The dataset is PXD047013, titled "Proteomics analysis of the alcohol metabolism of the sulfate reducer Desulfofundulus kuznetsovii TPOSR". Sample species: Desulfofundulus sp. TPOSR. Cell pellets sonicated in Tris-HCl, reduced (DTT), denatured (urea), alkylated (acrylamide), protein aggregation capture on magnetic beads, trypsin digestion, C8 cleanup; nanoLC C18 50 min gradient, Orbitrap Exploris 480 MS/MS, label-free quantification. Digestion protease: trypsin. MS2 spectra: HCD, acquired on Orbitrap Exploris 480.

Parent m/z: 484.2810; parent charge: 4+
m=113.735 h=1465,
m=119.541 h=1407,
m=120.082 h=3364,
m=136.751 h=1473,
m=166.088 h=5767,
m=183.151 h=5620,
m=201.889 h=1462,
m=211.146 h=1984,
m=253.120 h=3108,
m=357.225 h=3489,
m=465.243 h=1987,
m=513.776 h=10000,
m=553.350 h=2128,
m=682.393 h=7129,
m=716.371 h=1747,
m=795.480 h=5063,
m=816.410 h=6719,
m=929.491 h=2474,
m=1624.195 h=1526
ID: TRVPVEILPIDLEHFR, probability 90%
PTMs: none
Calculated monoisotopic mass: 1933.0785 Da
Mass error: +8.4 ppm
Intensity explained: 74%
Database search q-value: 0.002
From protein: DUF1638 domain-containing protein (SAMN02745219_01781, A0A1M6GPN2)
Stretches of unproven order: T1-V3, P4-V5, D11-R16
Annotated peaks:
m=113.735 h=1465 <?>,
m=119.541 h=1407 <?>,
m=120.082 h=3364 <imm F>,
m=136.751 h=1473 <?>,
m=166.088 h=5767 <?>,
m=183.151 h=5620 <internal LP-CO>,
m=201.889 h=1462 <?>,
m=211.146 h=1984 <internal LP>,
m=253.120 h=3108 <?>,
m=357.225 h=3489 <b3>,
m=465.243 h=1987 <y7^2>,
m=513.776 h=10000 <y8^2>,
m=553.350 h=2128 <b5>,
m=682.393 h=7129 <b6>,
m=716.371 h=1747 <?>,
m=795.480 h=5063 <b7>,
m=816.410 h=6719 <y6>,
m=929.491 h=2474 <y7>,
m=1624.195 h=1526 <?>